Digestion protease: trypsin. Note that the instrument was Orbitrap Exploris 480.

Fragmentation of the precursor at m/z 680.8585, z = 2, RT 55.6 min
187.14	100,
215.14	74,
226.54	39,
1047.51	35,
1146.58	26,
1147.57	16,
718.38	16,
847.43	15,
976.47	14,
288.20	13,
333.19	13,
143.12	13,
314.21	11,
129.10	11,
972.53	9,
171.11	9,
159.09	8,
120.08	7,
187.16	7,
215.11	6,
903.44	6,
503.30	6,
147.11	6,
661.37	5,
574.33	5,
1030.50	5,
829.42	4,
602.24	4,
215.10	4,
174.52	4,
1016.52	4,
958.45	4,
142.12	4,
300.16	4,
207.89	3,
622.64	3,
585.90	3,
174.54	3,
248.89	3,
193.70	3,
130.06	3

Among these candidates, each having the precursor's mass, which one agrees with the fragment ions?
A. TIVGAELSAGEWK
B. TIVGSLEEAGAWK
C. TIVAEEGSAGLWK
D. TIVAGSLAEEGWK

Best fit: C

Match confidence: confident, 99%
Interpreted peaks: y1-H2O 129.10 | internal-VA-CO 143.12 | y1 147.11 | immonium W 159.09 | internal-VA 171.11 | a2 187.14 | b2 215.14 | b3 314.21 | y2 333.19 | y4 503.30 | y5 574.33 | y6 661.37 | y7 718.38 | y8-H2O 829.42 | y8 847.43 | y9 976.47 | y10 1047.51 | y11 1146.58